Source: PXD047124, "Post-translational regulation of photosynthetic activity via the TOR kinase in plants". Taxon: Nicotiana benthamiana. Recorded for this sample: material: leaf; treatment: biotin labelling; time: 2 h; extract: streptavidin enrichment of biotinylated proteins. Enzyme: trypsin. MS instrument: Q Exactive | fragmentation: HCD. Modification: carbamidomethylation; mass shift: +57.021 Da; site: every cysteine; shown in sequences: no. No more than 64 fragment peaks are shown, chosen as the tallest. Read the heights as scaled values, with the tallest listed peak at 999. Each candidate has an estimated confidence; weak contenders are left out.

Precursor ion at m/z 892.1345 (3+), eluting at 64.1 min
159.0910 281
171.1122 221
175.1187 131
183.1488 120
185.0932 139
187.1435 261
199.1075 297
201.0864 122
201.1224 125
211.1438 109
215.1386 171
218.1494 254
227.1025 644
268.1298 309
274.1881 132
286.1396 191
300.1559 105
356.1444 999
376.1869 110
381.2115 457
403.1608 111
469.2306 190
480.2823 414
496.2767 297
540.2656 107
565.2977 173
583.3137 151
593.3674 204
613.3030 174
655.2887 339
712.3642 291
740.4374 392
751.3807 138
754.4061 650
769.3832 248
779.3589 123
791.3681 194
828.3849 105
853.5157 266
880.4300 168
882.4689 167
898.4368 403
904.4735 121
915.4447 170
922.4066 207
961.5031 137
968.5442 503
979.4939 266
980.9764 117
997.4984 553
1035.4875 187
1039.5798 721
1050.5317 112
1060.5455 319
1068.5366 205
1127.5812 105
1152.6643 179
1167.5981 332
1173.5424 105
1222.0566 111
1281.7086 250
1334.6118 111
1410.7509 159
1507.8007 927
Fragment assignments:
mz,ion
218.15,y2
381.21,y3
480.28,y4
593.37,y5
740.44,y6
853.52,y7
968.54,y8
1039.58,y9
1152.66,y10
1281.71,y11
1410.75,y12
1507.80,y13
754.41,y13^2
961.50,y16^2
171.11,b2
1068.54,b10
1167.60,b11
201.12,y2-NH3
1050.53,b10-H2O
183.15,PL-CO internal
185.09,PS internal
199.11,TP internal
211.14,PL internal
227.10,PE internal
268.13,PST-H2O internal
286.14,PST internal
300.16,LAD internal
356.14,PEE internal
376.19,DLF internal
403.16,SWE internal
469.23,PEEL internal
496.28,PSTPL internal
540.27,PEELA internal
655.29,PEELAD internal
712.36,PLSWEV internal
159.09,imm. W
Proposed peptide: AVPSTPLSWEVPEELADLFIVYAK
Confidence: firm
Modifications: none
Backbone bonds with an ion: 15 of 23
Measured neutral mass: 2673.382 Da
Order not fixed by the main ion series: A1-V2, P3-S8, W9-E10, A23-K24